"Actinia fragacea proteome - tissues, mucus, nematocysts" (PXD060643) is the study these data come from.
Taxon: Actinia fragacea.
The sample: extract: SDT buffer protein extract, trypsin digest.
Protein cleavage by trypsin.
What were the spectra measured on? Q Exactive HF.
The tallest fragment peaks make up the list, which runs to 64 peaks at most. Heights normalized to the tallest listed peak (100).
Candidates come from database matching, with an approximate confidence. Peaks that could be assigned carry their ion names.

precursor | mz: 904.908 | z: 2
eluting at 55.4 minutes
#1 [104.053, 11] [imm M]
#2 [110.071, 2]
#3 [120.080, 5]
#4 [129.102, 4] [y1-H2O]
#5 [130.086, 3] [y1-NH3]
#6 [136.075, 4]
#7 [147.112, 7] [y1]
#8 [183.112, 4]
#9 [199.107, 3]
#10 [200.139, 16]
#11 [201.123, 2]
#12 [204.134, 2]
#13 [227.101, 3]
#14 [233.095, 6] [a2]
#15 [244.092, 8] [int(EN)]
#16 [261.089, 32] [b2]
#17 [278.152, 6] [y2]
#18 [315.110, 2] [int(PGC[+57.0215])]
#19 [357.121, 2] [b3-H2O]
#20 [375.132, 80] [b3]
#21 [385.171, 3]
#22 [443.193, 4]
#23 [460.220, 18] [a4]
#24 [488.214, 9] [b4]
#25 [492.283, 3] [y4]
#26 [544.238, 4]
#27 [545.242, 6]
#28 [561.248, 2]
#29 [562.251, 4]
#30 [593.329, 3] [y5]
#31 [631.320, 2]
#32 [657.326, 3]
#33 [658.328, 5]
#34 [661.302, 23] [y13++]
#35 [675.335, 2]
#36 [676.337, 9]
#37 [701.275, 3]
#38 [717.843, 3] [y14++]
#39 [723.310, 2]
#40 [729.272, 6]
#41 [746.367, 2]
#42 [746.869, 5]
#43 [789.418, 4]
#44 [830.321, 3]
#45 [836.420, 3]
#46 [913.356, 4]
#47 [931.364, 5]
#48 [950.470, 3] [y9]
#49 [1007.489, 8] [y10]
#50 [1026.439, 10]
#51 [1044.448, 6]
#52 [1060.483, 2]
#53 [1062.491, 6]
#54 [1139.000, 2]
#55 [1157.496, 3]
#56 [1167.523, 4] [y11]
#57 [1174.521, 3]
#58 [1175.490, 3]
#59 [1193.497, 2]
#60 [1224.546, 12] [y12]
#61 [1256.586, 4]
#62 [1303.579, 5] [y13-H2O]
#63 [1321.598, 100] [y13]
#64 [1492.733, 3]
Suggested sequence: MENIPGC[+57.0215]GGGGWTTIMK, probability 99%
Elemental formula: C76H121N21O24S3
Explained intensity: 68%
Cleavages seen: 11 of 16
From protein: Uncharacterized skeletal organic matrix protein 5-like (LOC116287123, A0A6P8HAA5)
Observed mass: 1807.801 Da